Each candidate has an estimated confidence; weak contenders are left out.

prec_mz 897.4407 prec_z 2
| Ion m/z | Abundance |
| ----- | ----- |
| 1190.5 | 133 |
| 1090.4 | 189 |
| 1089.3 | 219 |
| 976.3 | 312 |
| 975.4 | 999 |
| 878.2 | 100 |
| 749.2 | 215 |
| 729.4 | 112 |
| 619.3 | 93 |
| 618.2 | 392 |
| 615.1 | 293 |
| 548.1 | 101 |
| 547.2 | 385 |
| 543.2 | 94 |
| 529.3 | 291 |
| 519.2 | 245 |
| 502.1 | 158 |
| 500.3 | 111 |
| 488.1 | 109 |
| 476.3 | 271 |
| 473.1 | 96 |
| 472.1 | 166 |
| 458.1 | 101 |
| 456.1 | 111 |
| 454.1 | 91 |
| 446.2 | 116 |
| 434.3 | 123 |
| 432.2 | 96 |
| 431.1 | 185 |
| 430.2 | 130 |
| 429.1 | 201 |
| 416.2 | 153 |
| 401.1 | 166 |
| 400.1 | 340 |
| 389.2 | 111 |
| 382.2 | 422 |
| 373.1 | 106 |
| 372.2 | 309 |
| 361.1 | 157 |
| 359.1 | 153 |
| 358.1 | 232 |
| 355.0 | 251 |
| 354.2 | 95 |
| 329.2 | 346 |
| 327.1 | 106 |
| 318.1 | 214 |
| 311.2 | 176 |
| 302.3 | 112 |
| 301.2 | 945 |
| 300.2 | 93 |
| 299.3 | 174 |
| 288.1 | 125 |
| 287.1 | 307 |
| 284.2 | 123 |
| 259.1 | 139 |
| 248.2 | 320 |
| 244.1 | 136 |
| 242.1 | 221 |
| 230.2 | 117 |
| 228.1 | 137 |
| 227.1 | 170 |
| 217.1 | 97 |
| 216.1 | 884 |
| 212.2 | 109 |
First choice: TGGIAFGTNPEMAADLTK - very strong
Mods: none
Molecular formula: C77H124N20O27S
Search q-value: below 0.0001
Protein match: Dihydroorotate dehydrogenase B (NAD(+)), catalytic subunit (pyrD, P25996)
Position in protein: 133-150
Order taken from the database: T1-G3, F6-G7, T17-K18
Marked peaks: 216.1: b3 | 248.2: y2 | 311.2: b4-H2O | 329.2: b4 | 361.1: y3 | 372.2: a5 | 382.2: b5-H2O | 400.1: b5 | 476.3: y4 | 519.2: a6 | 529.3: b6-H2O or y5-H2O | 547.2: y5 or b6 | 618.2: y6 | 619.3: y6 iso1 | 749.2: y7 | 878.2: y8 | 975.4: y9 | 976.3: y9 iso1 | 1089.3: y10 | 1090.4: y10 iso1 | 1190.5: y11

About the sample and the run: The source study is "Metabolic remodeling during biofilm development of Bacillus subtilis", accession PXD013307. Material from Bacillus subtilis subsp. subtilis NCIB 3610 = ATCC 6051 = DSM 10 was analysed. Recorded for this sample: strain: NCIB 3610; material: pellicle biofilm cells; time: 32 h. Proteolysis: trypsin. Frag. method: HCD. MS2 resolution: low (0.5 m/z tolerance).